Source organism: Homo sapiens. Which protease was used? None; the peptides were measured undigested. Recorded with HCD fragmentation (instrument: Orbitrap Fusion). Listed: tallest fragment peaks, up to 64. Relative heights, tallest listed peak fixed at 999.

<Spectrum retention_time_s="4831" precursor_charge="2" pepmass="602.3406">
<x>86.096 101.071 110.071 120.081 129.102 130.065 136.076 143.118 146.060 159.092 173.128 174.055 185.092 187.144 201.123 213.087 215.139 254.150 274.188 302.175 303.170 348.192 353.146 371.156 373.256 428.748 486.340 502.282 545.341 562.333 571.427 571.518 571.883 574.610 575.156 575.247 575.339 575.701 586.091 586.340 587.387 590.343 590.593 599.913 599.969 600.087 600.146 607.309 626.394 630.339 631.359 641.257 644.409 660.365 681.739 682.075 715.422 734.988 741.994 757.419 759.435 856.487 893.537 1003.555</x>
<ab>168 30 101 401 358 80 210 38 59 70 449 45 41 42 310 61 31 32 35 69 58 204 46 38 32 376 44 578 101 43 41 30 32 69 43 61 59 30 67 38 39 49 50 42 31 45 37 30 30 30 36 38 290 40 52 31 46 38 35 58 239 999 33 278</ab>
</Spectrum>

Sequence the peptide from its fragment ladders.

Neutral mass 1202.667 Da (precursor m/z 602.3406, 2+).

For the y series, read from the C-terminus and start from water plus a proton (19.018):
y2 274.188: +255.170 = a gap (could be R + V, in either order)
y3 373.256: +99.068 = V
y4 486.340: +113.084 = L/I
y5 587.387: +101.047 = T
y6 644.409: +57.022 = G
y7 759.435: +115.026 = D
y8 856.487: +97.052 = P
y9 1003.555: +147.068 = F
Delta (MH+ - last y): 200.12 = a gap (could be L/I + S, or T + V, in either order)

b series (read from the N-terminus; start 1.007, a proton):
b2 201.123: +200.116 = a gap (could be L/I + S, or T + V, in either order)
b3 348.192: +147.069 = F

What the steps support is (200.116 Da)FPDGTLV(255.170 Da); they leave the rest open. Each L may be isoleucine.

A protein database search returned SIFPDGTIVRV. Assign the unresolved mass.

200.116 = SI (calculated 200.116)
255.170 = RV (calculated 255.170)
Its calculated mass is 1202.666 Da, and the precursor gives 1202.667.

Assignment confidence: 99%
Identified fragments: 86.096 = L/I immonium | 120.081 = F immonium | 173.128 = a2 | 185.092 = int. PD-CO | 187.144 = int. TI-CO | 201.123 = b2 | 213.087 = int. PD | 215.139 = int. TI | 274.188 = y2 | 348.192 = b3 | 371.156 = int. PDGT | 373.256 = y3 | 428.748 = y8++ | 486.340 = y4 | 502.282 = y9++ | 587.387 = y5 | 626.394 = y6-H2O | 644.409 = y6 | 759.435 = y7 | 856.487 = y8 | 1003.555 = y9